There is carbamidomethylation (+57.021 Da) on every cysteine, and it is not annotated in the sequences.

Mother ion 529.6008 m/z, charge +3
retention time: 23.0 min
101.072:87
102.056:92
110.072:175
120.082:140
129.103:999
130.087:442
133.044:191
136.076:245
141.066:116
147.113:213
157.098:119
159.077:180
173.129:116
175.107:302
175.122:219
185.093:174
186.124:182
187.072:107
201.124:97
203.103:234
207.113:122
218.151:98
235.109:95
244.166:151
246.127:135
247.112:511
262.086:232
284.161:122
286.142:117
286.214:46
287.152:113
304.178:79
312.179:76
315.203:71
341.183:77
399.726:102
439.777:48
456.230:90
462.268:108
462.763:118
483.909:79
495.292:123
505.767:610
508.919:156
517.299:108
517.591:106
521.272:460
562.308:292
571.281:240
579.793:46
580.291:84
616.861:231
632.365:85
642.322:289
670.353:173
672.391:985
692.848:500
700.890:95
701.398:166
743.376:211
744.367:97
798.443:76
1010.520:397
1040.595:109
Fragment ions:
110.072  imm H
133.044  imm C(cam)
175.107  a2
175.122  y1
185.093  b2-H2O
203.103  b2
286.142  y4++
312.179  y2
341.183  internal PDK
399.726  y6++
505.767  y8++
562.308  y9++
571.281  y4
642.322  y10++
670.353  y5
692.848  y11++
743.376  y12++
798.443  y6
1010.520  y8
Candidate: TTTCLPDKVCVHR (confident)
Mods: only the fixed ones
Chemical formula: C65H111N21O21S2
Backbone bonds with an ion: 10 of 12
Protein's organism: Homo sapiens
Stretches of unproven order: P6-D7, C10-V11

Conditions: The sample derives from Homo sapiens. The sample: strain: HUVEC; material: endothelial cell lysate immunoprecipitate; treatment: VEGF; time: 10 min; extract: control IP (mouse IgG); method: nanoLC-MS/MS Q Exactive, label-free DDA. The spectra were recorded with HCD fragmentation.